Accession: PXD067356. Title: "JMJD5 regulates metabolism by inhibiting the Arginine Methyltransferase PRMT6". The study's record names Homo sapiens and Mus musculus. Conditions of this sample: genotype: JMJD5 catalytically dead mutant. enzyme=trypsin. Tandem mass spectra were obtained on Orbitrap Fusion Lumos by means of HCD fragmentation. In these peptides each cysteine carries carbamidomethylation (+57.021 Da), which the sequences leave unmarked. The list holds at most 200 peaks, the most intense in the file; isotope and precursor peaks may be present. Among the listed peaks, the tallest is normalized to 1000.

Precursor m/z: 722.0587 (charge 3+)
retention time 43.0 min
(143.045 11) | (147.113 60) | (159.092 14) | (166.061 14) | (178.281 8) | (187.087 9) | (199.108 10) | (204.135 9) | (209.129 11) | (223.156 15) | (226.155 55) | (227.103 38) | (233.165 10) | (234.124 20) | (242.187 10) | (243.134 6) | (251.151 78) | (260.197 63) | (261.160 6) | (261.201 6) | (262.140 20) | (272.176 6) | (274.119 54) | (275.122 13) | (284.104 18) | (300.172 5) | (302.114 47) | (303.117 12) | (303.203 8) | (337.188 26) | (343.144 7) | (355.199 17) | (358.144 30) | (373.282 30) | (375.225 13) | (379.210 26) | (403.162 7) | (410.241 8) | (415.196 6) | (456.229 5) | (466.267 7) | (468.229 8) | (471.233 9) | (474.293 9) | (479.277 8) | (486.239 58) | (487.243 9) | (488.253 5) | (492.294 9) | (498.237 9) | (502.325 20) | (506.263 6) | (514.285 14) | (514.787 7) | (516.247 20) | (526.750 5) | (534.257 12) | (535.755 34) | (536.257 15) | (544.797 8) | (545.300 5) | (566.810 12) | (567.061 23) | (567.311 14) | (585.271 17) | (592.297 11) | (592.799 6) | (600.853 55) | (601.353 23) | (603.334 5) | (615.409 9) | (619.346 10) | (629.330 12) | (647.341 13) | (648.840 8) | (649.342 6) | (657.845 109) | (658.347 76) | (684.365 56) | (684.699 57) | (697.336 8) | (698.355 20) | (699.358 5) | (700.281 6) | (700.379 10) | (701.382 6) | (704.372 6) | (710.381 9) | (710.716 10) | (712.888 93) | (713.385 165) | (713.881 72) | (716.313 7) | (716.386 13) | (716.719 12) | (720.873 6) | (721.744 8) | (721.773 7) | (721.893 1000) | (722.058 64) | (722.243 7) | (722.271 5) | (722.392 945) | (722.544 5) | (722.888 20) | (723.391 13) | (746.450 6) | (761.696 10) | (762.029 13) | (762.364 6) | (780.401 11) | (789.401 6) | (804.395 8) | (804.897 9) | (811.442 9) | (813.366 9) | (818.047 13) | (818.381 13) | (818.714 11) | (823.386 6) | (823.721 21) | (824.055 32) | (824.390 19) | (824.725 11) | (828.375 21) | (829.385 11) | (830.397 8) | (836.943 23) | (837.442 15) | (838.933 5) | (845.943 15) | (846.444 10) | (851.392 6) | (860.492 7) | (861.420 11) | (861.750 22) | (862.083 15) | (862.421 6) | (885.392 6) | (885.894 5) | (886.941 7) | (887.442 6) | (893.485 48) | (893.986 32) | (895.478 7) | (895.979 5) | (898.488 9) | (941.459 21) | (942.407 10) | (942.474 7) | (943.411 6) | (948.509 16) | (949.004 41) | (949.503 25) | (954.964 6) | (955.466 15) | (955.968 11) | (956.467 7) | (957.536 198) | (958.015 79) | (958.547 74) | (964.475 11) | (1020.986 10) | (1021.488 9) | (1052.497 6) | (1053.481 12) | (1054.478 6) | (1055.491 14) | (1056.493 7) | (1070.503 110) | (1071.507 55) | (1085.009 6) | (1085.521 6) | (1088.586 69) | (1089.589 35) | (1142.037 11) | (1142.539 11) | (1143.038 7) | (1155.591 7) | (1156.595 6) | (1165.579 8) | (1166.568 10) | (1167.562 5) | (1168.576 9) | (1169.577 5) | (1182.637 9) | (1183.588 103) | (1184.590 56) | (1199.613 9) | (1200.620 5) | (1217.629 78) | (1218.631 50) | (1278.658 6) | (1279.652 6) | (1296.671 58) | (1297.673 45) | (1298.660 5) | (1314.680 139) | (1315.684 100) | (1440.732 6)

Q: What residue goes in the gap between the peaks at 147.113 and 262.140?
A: They sit 115.027 apart, and that matches aspartate (D) (residue mass 115.027).

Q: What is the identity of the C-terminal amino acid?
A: That is lysine (K).

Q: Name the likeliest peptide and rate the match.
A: LHQLLDEDLRQTVEVLDK
How sure: secure
Other contenders: none in contention

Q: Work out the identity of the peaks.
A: 147.113 (y1), 223.156 (a2), 251.151 (b2), 262.140 (y2), 375.225 (y3), 379.210 (b3), 474.293 (y4), 492.294 (b4), 600.853 (y10++), 601.353 (y10++ M+1), 603.334 (y5), 684.365 (y17+++), 684.699 (y17+++ M+1), 716.386 (precursor-NH3+++), 716.719 (precursor-NH3+++ M+1), 722.058 (precursor+++), 780.401 (y13++), 836.943 (y14++), 837.442 (y14++ M+1), 845.943 (b14++), 846.444 (b14++ M+1), 893.485 (y15++), 893.986 (y15++ M+1), 895.478 (b15++), 895.979 (b15++ M+1), 948.509 (y16-H2O++), 949.004 (y16-NH3++), 949.503 (y16-NH3++ M+1), 964.475 (b8)